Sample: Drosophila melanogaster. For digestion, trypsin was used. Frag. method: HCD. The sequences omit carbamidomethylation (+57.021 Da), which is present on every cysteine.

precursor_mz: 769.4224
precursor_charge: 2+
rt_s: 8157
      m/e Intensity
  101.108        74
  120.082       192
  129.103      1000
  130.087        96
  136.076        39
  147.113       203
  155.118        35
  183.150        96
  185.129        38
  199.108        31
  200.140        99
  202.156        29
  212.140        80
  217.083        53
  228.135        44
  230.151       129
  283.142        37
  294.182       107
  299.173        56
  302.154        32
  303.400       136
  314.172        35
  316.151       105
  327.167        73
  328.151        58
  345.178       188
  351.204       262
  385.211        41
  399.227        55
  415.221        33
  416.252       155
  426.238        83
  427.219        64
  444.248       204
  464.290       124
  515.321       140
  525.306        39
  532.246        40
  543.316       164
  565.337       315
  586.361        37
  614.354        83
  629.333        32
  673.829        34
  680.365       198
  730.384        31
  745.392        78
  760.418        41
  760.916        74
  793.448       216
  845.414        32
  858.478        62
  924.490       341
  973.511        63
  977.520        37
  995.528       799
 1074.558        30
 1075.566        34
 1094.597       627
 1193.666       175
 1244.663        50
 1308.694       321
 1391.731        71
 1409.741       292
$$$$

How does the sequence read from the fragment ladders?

The precursor at m/z 769.4224, charge 2+, has a neutral mass of 1536.830 Da.

y series read C-terminus first; origin at water plus a proton (19.018):
y1 147.113: +128.095 = K
y2 294.182: +147.069 = F
y3 351.204: +57.022 = G
y4 464.290: +113.086 = L/I
y5 565.337: +101.047 = T
y6 680.365: +115.028 = D
y7 793.448: +113.083 = L/I
y8 924.490: +131.042 = M
y9 995.528: +71.038 = A
y10 1094.597: +99.069 = V
y11 1193.666: +99.069 = V
y12 1308.694: +115.028 = D
y13 1409.741: +101.047 = T
From the final y ion to the whole peptide (MH+): 128.10 = K

For the b series, read from the N-terminus and start from a proton (1.007):
b2 230.151: +229.144 = a gap consistent with K + T
b3 345.178: +115.027 = D
b4 444.248: +99.070 = V
b5 543.316: +99.068 = V
b6 614.354: +71.038 = A
b7 745.392: +131.038 = M
b8 858.478: +113.086 = L/I
b9 973.511: +115.033 = D
b10 1074.558: +101.047 = T
b12 1244.663: +170.105 = a gap consistent with A + V, or G + L/I
b13 1391.731: +147.068 = F
Last b -> MH+ - H2O (whole peptide): 128.10 = K

So the match is KTDVVAMLDTLGFK, and its mass works out to 1536.822 Da. The steps do not tell L from I, so the letters chosen there are not shown by the ladders.

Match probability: 99%
Annotated peaks:
ion	m/z
y1-H2O	129.103
y9	995.528
y10	1094.597
y8	924.490
y12	1308.694
y5	565.337
y13	1409.741
y3	351.204
y7	793.448
b4	444.248
y1	147.113
y6	680.365
immonium F	120.082
b3	345.178
y11	1193.666
b5	543.316
a4	416.252
a5	515.321
b2	230.151
y4	464.290
y2	294.182
int(TDV)	316.151
y1-NH3	130.087
b6	614.354
b4-H2O	426.238
b2-H2O	212.140
b7	745.392
precursor-NH3++	760.916
a1	101.108
b3-H2O	327.167
b13	1391.731
b4-NH3	427.219
b9	973.511
b8	858.478
b3-NH3	328.151
int(TD)	217.083
b12	1244.663
precursor-H2O++	760.418
int(DVVA)	385.211
b5-H2O	525.306
y9-H2O	977.520
a6	586.361
int(DVV)	314.172
b10 M+1	1075.566
int(TDVV)	415.221
int(VAM)	302.154
b10	1074.558
a2	202.156